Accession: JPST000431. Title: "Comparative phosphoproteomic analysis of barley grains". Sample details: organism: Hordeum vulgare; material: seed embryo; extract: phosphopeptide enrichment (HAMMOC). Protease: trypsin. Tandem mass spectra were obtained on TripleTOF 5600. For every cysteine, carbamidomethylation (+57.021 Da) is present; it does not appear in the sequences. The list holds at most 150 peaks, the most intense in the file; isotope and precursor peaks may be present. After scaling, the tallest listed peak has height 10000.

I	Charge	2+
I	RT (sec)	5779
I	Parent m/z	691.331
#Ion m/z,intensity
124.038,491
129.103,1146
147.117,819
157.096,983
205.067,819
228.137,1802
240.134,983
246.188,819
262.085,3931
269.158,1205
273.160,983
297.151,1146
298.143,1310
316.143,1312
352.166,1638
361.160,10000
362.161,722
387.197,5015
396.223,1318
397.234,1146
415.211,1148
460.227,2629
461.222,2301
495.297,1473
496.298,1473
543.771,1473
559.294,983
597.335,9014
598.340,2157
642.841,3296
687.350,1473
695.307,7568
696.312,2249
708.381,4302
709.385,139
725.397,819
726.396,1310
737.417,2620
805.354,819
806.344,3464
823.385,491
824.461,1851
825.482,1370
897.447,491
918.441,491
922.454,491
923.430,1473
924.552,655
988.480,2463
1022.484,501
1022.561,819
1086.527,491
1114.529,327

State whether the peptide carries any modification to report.
Yes, the peptide is modified: oxidation on M4 and phosphorylation on S11.

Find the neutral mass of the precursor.
Computed: 1380.647 Da. Method: (m/z − 1.00728) × 2.

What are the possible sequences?
- VGGM[Oxidation]VVQPLNS[Phospho]GK - confident

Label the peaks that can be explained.
  129.103 a2
  147.117 y1
  157.096 b2
  205.067 internal GM[Oxidation]
  228.137 internal VQ
  262.085 internal GGM[Oxidation]
  273.160 y3-H3PO4
  361.160 b4
  362.161 b4 iso1
  387.197 y4-H3PO4
  460.227 b5
  495.297 b6-CH4SO
  559.294 b6
  597.335 y6-H3PO4
  598.340 y6-H3PO4 iso1
  687.350 b7
  695.307 y6
  696.312 y6 iso1
  725.397 y7-H3PO4
  805.354 y7-H2O
  806.344 y7-NH3
  823.385 y7
  824.461 y8-H3PO4
  922.454 y8

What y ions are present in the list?
y1, y6, y7 and y8.

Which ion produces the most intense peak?
Assignment for m/z 361.160: b4, i.e. the first 4 residues (VGGM), charge 1+.